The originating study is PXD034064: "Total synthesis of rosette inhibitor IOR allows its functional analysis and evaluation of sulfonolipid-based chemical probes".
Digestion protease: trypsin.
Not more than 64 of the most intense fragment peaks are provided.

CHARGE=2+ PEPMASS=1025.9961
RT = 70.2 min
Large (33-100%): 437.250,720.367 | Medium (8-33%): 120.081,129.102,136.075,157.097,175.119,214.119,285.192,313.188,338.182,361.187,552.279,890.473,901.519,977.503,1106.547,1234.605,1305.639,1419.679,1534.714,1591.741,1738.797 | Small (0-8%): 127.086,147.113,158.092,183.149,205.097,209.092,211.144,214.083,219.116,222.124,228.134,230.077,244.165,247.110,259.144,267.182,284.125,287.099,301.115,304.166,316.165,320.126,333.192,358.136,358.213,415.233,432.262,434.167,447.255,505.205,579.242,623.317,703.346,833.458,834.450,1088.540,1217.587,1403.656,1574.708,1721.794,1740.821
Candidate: GVGVFGN[Deamidated]NAQESGIPADVYR
Estimated confidence: 0.90
Competing matches: GVGVFGNN[Deamidated]AQESGIPADVYR (0.05)
Formula: C89H135N25O31; Mass error: +1.0 ppm; Matched intensity: 84%; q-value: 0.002; Protein: methionine--tRNA ligase (PTSG_06498, F2UFZ4); Location: 353-372; Protein's organism: Salpingoeca rosetta; Stretches of unproven order: G1-V2
Identified fragments (first sequence):
- imm F, 120.081
- a2, 129.102
- imm Y, 136.075
- b2, 157.097
- y1-NH3, 158.092
- y1, 175.119
- internal IP-CO, 183.149
- internal FG, 205.097
- internal IP, 211.144
- b3, 214.119
- internal N[Deamidated]N, 230.077
- internal PAD, 284.125
- a4, 285.192
- internal GN[Deamidated]N, 287.099
- internal N[Deamidated]NA, 301.115
- internal GVF, 304.166
- b4, 313.188
- internal FGN[Deamidated], 320.126
- y2, 338.182
- internal GN[Deamidated]NA, 358.136
- internal GVFG, 361.187
- internal FGN[Deamidated]N, 434.167
- y3, 437.250
- y4, 552.279
- y5, 623.317
- y6-NH3, 703.346
- y6, 720.367
- y7, 833.458
- y8, 890.473
- y9, 977.503
- y10-H2O, 1088.540
- y10, 1106.547
- y11-NH3, 1217.587
- y11, 1234.605
- y12, 1305.639
- y13, 1419.679
- y14, 1534.714
- y15-NH3, 1574.708
- y15, 1591.741
- y16, 1738.797